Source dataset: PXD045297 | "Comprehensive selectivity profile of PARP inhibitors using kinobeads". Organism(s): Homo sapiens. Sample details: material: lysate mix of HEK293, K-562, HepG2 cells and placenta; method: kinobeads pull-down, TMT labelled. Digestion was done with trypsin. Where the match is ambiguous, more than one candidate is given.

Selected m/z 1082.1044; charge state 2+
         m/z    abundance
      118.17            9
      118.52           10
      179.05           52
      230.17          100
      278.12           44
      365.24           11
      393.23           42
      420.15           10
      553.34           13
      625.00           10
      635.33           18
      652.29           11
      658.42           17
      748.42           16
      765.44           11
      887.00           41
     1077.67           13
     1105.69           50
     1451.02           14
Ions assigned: 179.05 is y1 | 278.12 is y2 | 393.23 is b1 | 635.33 is b3 | 748.42 is b4 | 1105.69 is b5 | 887.00 is b13++ | 365.24 is a1 | 230.17 is intact tag
Top candidate: [+229.1629]-YQNLK[+229.1629]PIGSGAQGIVC[+57.0215]
Estimated probability: 90%
Modifications: a TMT 6/10/11-plex tag on the N-terminus, a TMT 6/10/11-plex tag on K5 and carbamidomethylation on C16
Chemical formula: C90[13C]8H161N23[15N]2O27S
Error: +0.9 ppm
Explained intensity: 76%
Cleavages seen: 7 of 15
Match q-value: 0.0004
Order not shown by the fragments: Q2-N3, P6-G13